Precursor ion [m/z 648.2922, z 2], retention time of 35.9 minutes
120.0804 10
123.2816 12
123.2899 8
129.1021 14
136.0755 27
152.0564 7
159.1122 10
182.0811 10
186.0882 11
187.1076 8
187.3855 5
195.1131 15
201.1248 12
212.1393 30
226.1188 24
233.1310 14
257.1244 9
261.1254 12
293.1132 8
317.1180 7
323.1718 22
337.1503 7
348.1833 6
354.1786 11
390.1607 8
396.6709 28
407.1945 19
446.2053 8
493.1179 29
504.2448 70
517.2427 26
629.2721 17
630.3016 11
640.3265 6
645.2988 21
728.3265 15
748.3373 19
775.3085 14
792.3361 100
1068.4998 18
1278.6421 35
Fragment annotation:
- imm. Y, 136.0755
- y1, 182.0811
- internal PP, 195.1131
- internal PQ, 226.1188
- a2, 233.1310
- internal QQ, 257.1244
- b2, 261.1254
- y2-NH3, 293.1132
- internal PPQ, 323.1718
- internal PQQ, 354.1786
- y3-NH3, 390.1607
- y3, 407.1945
- y4, 504.2448
- b4, 517.2427
- internal PQQQM[Oxidation], 629.2721
- b5, 645.2988
- b6-NH3, 775.3085
- b6, 792.3361
Rank 1: YPQQQM[Oxidation]PPQY (prob. 99%)
Molecular formula: C58H82N14O18S; Explained intensity: 57%; Protein match: AT-rich interactive domain-containing protein 1B (ARID1B, Q8NFD5); Residues: 658-667; Taxon: Homo sapiens; Observed mass: 1294.570 Da; Order not shown by the fragments: Y1-P2, P8-Q9

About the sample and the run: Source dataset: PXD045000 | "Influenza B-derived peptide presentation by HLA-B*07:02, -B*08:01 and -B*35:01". Organism of origin: Homo sapiens. Sample details: strain: C1R.B*35:01; material: B-lymphoblastoid cells; genotype: transfected with HLA-B*35:01; treatment: uninfected; extract: HLA class I peptides immunopurified with W6/32 antibody; fraction: pool 4. Keep in mind that nobody digested this sample with a protease before measuring it. Measured on Q Exactive.